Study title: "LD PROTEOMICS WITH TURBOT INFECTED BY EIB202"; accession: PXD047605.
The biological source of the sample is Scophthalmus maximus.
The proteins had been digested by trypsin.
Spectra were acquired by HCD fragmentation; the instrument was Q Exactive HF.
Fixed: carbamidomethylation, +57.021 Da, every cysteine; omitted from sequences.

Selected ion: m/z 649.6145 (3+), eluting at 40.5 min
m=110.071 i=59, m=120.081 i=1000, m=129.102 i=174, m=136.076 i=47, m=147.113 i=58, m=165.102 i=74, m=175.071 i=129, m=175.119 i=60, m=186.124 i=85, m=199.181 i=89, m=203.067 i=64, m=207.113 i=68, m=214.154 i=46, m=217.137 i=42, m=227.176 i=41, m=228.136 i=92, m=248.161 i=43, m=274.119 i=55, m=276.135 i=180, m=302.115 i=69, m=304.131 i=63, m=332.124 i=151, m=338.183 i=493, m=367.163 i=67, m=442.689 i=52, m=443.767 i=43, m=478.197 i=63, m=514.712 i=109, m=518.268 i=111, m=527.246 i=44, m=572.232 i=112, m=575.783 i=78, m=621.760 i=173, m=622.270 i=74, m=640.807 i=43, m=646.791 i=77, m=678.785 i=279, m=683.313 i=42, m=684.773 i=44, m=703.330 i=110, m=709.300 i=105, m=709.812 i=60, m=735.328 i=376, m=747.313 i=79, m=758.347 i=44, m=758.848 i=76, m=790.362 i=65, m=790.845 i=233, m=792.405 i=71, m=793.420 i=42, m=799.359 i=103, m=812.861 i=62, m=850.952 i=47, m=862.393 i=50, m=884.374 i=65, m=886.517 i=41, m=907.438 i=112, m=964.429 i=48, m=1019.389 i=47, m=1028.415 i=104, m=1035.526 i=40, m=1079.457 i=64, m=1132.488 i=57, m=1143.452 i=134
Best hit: DSFQLNVN[Deamidated]GSHFM[Oxidation]DYR
Estimated probability: 0.99
Runners-up: none
PTMs: deamidation on N8 and oxidation on M13 | Share of listed intensity explained: 66% | Bond coverage: 11 of 15 | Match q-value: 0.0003 | Observed mass: 1945.822 Da
Peak assignments: 110.071 = immonium H, 120.081 = immonium F, 136.076 = immonium Y, 175.071 = a(2), 175.119 = y(1), 203.067 = b(2), 228.136 = int. LN, 276.135 = int. FQ, 332.124 = b(3)-H2O, 338.183 = y(2), 442.689 = y(6)²⁺, 478.197 = b(4), 514.712 = y(8)²⁺, 572.232 = y(9)²⁺, 621.760 = y(10)²⁺, 646.791 = y(11)-CH4SO²⁺, 678.785 = y(11)²⁺, 683.313 = y(5)-CH4SO, 703.330 = y(12)-CH4SO²⁺, 735.328 = y(12)²⁺, 747.313 = y(5), 790.845 = y(13)-NH3²⁺, 799.359 = y(13)²⁺, 884.374 = y(6), 964.429 = y(8)-CH4SO, 1028.415 = y(8), 1079.457 = y(9)-CH4SO, 1143.452 = y(9)